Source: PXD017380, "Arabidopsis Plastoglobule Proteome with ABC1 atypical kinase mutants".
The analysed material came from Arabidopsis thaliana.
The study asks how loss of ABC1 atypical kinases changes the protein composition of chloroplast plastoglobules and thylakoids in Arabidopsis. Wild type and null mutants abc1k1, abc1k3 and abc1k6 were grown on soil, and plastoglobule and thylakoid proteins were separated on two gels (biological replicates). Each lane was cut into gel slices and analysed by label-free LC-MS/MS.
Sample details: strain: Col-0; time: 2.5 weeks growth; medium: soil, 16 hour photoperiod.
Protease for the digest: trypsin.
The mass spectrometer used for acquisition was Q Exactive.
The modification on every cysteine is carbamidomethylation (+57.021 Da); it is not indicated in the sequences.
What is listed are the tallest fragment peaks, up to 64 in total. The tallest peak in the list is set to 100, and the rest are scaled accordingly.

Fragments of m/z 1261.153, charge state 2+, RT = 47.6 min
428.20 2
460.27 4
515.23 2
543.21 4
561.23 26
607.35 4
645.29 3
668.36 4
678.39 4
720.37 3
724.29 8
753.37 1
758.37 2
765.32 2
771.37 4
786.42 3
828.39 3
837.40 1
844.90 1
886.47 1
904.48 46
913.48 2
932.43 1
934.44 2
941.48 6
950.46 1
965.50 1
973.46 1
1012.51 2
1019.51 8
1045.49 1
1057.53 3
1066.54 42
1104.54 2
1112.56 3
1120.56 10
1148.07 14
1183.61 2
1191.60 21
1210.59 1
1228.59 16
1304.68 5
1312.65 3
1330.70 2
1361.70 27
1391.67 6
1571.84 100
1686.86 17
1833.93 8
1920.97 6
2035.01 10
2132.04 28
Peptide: LLYPGGSFDPLGLATDPEAFAELK
Reliability: confident, 99%
Mods: none | Elemental formula: C118H177N25O36 | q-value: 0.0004 | Termini: one end was not made by the enzyme | Order not fixed by the main ion series: P10-L11, P17-A19, F20-K24
Ion assignments:
PGGSFD internal: 561.23
y5: 607.35
PEAFAE internal: 645.29
y15++: 786.42
y8-H2O: 886.47
y8: 904.48
b9: 950.46
y9: 1019.51
y21-H2O++: 1057.53
y21++: 1066.54
y10: 1120.56
y22++: 1148.07
y11: 1191.60
y12: 1304.68
b13: 1330.70
y13: 1361.70
y15: 1571.84
y16: 1686.86
y17: 1833.93
y18: 1920.97
y20: 2035.01